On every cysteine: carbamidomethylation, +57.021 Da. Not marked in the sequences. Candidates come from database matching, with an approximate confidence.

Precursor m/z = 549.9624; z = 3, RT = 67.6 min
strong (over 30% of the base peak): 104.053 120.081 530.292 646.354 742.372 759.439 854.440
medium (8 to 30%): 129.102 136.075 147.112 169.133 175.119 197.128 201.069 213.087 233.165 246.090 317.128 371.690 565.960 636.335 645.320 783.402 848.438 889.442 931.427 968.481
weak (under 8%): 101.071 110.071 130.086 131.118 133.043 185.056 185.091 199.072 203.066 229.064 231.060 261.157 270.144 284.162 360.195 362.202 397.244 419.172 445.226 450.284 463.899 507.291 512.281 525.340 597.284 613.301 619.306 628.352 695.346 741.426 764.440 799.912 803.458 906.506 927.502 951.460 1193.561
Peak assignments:
y1 147.112
y2 261.157
y3 362.202
y5 530.292
y6 645.320
y7 742.372
y7 2+ 371.690
y8 889.442
y8 2+ 445.226
b6 646.354
b7 759.439
b8 906.506
y1-H2O 129.102
y1-NH3 130.086
y5-H2O 512.281
b7-H2O 741.426
PS internal 185.091
PD internal 213.087
PAT internal 270.144
PSV internal 284.162
PSVI internal 397.244
Imm-F 120.081
Interpretation: SFKPSVIFPDPATNK [99%]
Chemical formula: C77H118N18O22; Calculated monoisotopic mass: 1646.8668 Da; Mass error: -0.9 ppm; Backbone bonds with an ion: 8 of 14; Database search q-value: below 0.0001; From protein: Aspartate 1-decarboxylase (panD, A0A139LBR1); Location: 100-114; Neutral mass: 1646.865 Da
Apparently also in the isolation window: MNAFENFVK [z=2] - b2 246.090, b3 317.128, y4 507.291, y5 636.335, y6 783.402, y7 854.440, y8 968.481

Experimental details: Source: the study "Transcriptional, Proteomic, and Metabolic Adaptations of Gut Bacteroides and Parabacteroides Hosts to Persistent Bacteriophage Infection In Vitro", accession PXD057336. The sample was digested using trypsin. Recorded with HCD fragmentation (instrument: Orbitrap Exploris 480).